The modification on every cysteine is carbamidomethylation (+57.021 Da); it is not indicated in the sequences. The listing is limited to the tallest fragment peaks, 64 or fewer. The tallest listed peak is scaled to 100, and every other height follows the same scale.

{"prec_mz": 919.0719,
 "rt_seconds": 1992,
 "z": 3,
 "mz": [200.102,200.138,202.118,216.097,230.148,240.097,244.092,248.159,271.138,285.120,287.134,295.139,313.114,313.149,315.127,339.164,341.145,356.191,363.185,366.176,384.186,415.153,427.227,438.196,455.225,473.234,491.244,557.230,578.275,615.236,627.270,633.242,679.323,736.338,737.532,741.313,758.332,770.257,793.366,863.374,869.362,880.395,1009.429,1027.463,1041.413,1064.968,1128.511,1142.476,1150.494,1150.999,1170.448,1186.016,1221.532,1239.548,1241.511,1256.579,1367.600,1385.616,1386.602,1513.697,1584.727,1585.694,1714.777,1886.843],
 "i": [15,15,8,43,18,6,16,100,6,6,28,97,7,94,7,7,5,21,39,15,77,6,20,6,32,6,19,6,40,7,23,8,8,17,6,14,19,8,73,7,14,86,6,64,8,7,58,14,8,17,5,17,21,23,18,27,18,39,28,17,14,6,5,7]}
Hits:
1) PSQAAGDNQGDEAKEQTFSGGTSQDTK as its M+1 isotope | 90%
Elemental formula: C110H172N34O49 | Protein match: Thyroid hormone receptor-associated protein 3 (THRAP3, Q9Y2W1) | Species: Homo sapiens
Identified fragments: 200.102 = int(QA), 200.138 = int(AK), 216.097 = int(SQ), 230.148 = y2-H2O, 244.092 = int(QD), 248.159 = y2, 271.138 = int(QAA), 287.134 = int(SQA), 295.139 = b3-H2O, 313.149 = b3, 315.127 = int(AAGD), 356.191 = a4, 363.185 = y3, 366.176 = b4-H2O, 384.186 = b4, 415.153 = int(GDNQ), 427.227 = a5, 438.196 = b5-NH3, 455.225 = b5, 473.234 = y4-H2O, 491.244 = y4, 578.275 = y5, 627.270 = b7, 679.323 = y6, 736.338 = y7, 741.313 = b8, 793.366 = y8, 863.374 = y9-NH3, 869.362 = b9, 880.395 = y9, 1027.463 = y10, 1041.413 = b11, 1128.511 = y11, 1150.494 = y22(2+), 1150.999 = y22(2+) iso1, 1170.448 = b12, 1186.016 = y23(2+), 1221.532 = y24(2+), 1239.548 = y12-NH3, 1256.579 = y12, 1367.600 = y13-H2O, 1385.616 = y13, 1513.697 = y14, 1584.727 = y15

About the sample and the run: The biological material was derived from Homo sapiens. The sample: strain: HEK293; material: NOX4 co-immunoprecipitate from cell lysate; treatment: bait: anti-NOX4 antibody; mixed: NOX4 overexpressing versus control HEK293 cells; fraction: gel slice 07. The peptides result from digestion with trypsin. Fragmentation method: HCD.